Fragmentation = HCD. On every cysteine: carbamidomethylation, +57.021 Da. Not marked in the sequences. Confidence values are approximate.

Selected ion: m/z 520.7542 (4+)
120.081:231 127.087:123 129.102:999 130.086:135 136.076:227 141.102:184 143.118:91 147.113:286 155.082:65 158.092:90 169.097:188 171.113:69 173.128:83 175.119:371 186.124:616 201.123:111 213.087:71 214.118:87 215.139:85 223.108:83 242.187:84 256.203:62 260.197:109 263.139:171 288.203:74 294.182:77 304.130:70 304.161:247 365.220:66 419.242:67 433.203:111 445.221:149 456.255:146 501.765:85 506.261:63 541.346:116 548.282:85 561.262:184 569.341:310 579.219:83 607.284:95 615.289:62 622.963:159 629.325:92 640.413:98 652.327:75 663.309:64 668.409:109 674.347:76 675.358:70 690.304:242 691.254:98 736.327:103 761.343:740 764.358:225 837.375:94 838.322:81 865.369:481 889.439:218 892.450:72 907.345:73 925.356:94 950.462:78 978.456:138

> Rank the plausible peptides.
NVSSRFEEEIKAEQEER
Match confidence: 0.99
Runners-up: none found

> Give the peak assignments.
120.081 → imm(F)
158.092 → y1-NH3
175.119 → y1
186.124 → a2
214.118 → b2
304.161 → y2
433.203 → y3
445.221 → y7++
501.765 → y8++
561.262 → y4
622.963 → y15+++
690.304 → y5
761.343 → y6
889.439 → y7

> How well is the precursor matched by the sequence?
The expected m/z is 520.7540, making the error +0.4 ppm.

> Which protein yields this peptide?
EF-hand domain-containing protein D2 (EFHD2, Q96C19), residues 202 to 218.

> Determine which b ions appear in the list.
b2.